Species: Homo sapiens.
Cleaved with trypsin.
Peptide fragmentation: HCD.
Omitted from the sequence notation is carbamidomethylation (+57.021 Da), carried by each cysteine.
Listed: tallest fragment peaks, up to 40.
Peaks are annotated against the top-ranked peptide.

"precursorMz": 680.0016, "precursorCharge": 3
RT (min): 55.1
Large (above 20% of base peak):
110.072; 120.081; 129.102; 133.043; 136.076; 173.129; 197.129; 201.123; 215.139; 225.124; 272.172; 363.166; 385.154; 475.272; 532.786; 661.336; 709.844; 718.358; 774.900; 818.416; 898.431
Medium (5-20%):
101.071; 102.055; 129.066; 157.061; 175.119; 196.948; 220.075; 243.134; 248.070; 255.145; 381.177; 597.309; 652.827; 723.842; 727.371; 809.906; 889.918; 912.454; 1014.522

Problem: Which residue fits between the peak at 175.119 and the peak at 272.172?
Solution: The step is 97.053; proline (P) has residue mass 97.053 and matches it.

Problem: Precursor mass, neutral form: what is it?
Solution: Neutral mass: 2036.983 Da; formula: (m/z − 1.00728) × 3.

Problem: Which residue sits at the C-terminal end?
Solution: R (arginine).

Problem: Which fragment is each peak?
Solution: 175.119 = y1; 272.172 = y2; 475.272 = y7^2; 532.786 = y8^2; 597.309 = y9^2; 661.336 = y10^2; 718.358 = y11^2; 774.900 = y12^2; 818.416 = y13^2; 898.431 = y14^2; 243.134 = b2; 255.145 = y2-NH3; 652.827 = y10-NH3^2; 709.844 = y11-NH3^2; 809.906 = y13-NH3^2; 889.918 = y14-NH3^2; 225.124 = b2-H2O; 385.154 = b3-H2O; 102.055 = a1; 215.139 = a2; 173.129 = internal-SL-CO; 197.129 = internal-VP; 201.123 = internal-SL; 220.075 = internal-CS-CO; 248.070 = internal-CS; 101.071 = imm(Q); 120.081 = imm(F); 133.043 = imm(C(cam))

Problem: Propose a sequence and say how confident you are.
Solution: ELCSLNQEDFFQRVPR
ID confidence: almost certain